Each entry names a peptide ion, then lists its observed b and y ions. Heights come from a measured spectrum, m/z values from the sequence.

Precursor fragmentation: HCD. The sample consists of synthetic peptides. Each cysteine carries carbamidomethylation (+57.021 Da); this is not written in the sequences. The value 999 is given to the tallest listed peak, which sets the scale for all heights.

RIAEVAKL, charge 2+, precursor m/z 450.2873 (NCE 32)
132.102  50 (y1) / 260.197  180 (y2) / 331.234  30 (y3) / 341.230  20 (b3) / 470.272  450 (b4)
569.341  470 (b5) / 640.378  999 (b6) / 768.473  110 (b7)

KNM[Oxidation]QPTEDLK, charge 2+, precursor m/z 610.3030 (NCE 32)
147.113  529 (y1) / 243.145  60 (b2) / 260.197  999 (y2) / 375.224  160 (y3) / 390.181  50 (b3)
480.708  40 (b8^2+) / 504.266  40 (y4) / 518.239  90 (b4) / 546.255  50 (y9^2+) / 702.367  599 (y6)
830.425  40 (y7) / 845.382  40 (b7) / 960.409  699 (b8) / 977.461  110 (y8) / 1073.493  150 (b9)
1091.504  310 (y9)

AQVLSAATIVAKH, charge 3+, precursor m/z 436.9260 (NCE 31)
156.077  829 (y1) / 200.103  999 (b2) / 227.642  30 (y4^2+) / 284.172  140 (y2) / 299.171  160 (b3)
334.708  90 (y6^2+) / 355.209  260 (y3) / 370.227  90 (y7^2+) / 405.745  130 (y8^2+) / 449.261  340 (y9^2+)
454.277  440 (y4) / 499.287  20 (b5) / 505.803  250 (y10^2+) / 555.338  110 (y11^2+) / 567.361  210 (y5)
570.325  30 (b6) / 668.409  270 (y6) / 739.446  210 (y7) / 810.483  130 (y8) / 897.515  380 (y9)
1010.599  40 (y10)

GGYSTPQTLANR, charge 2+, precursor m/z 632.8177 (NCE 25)
175.119  20 (y1) / 278.114  100 (b3) / 289.162  40 (y2) / 360.199  90 (y3) / 365.146  50 (b4)
400.225  220 (y7^2+) / 450.749  70 (y8^2+) / 466.193  90 (b5) / 473.283  40 (y4) / 494.265  20 (y9^2+)
574.331  60 (y5) / 575.796  30 (y10^2+) / 702.389  20 (y6) / 799.442  999 (y7) / 900.490  130 (y8)
905.436  10 (b9) / 987.522  130 (y9)

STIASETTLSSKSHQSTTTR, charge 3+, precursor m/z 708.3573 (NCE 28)
175.119  10 (y1) / 189.087  140 (b2) / 302.171  120 (b3) / 373.208  100 (b4) / 460.240  20 (b5)
565.294  40 (y5) / 566.789  30 (y10^2+) / 610.305  110 (y11^2+) / 666.847  90 (y12^2+) / 690.330  20 (b7)
693.353  40 (y6) / 717.371  150 (y13^2+) / 767.895  260 (y14^2+) / 779.889  20 (b15^2+) / 823.405  30 (b16^2+)
830.411  20 (y7) / 832.416  240 (y15^2+) / 875.932  799 (y16^2+) / 911.451  999 (y17^2+) / 917.444  50 (y8)
967.993  370 (y18^2+) / 1219.603  30 (y11)

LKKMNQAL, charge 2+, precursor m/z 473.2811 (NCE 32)
132.102  759 (y1) / 203.139  480 (y2) / 242.186  230 (b2) / 308.186  80 (b5^2+) / 370.281  90 (b3)
372.215  130 (b6^2+) / 407.734  270 (b7^2+) / 416.739  360 (y7^2+) / 445.241  70 (y4) / 501.322  140 (b4)
615.365  150 (b5) / 704.376  999 (y6) / 743.423  200 (b6) / 814.460  210 (b7) / 832.471  589 (y7)

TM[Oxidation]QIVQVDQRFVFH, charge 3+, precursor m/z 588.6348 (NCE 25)
156.077  270 (y1) / 249.090  380 (b2) / 303.145  130 (y2) / 377.149  160 (b3) / 417.224  280 (y6^2+)
474.738  50 (y7^2+) / 490.233  110 (b4) / 524.272  60 (y8^2+) / 549.282  30 (y4) / 588.301  300 (y9^2+)
589.301  779 (b5) / 608.311  20 (b10^2+) / 637.836  559 (y10^2+) / 681.845  30 (b11^2+) / 694.378  350 (y11^2+)
717.360  20 (b6) / 731.380  20 (b12^2+) / 758.407  999 (y12^2+) / 804.914  10 (b13^2+) / 816.428  10 (b7)
831.925  40 (y13^2+) / 833.442  30 (y6) / 931.455  20 (b8) / 948.469  30 (y7) / 1047.537  20 (y8)
1175.596  20 (y9) / 1274.664  20 (y10)

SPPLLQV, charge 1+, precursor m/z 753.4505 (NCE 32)
185.092  619 (b2) / 282.145  749 (b3) / 395.229  999 (b4) / 508.313  969 (b5) / 569.366  230 (y5)
636.372  370 (b6) / 666.419  549 (y6)